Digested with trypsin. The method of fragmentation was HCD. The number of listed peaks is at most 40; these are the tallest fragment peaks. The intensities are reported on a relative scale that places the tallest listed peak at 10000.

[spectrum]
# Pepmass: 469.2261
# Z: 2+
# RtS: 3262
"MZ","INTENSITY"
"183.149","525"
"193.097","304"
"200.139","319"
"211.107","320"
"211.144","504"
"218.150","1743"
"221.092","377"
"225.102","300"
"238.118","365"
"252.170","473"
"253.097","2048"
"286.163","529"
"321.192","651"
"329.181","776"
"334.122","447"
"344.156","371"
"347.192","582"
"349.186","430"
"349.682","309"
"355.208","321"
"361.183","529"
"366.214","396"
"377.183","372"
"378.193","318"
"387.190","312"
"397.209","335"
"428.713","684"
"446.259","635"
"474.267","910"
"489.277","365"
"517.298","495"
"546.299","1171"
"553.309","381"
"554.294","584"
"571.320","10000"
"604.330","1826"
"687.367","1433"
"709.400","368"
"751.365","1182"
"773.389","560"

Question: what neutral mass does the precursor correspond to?
936.438 Da, the result of (m/z minus 1.00728) times 2.

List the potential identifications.
WM(ox)SAVEAK
Confidence in the match: secure

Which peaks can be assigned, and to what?
| m/z | ion |
|---|---|
| 200.139 | y2-H2O+ |
| 218.150 | y2+ |
| 329.181 | y3-H2O+ |
| 334.122 | b2+ |
| 347.192 | y3+ |
| 387.190 | internal-SAVE |
| 446.259 | y4+ |
| 517.298 | y5+ |
| 604.330 | y6+ |
| 687.367 | y7-CH4SO+ |
| 751.365 | y7+ |

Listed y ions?
y2, y3, y4, y5, y6 and y7.

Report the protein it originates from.
ATP-dependent Clp protease proteolytic subunit (clpP, Q8KC73), residues 199 to 206.

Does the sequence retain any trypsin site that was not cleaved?
It has none.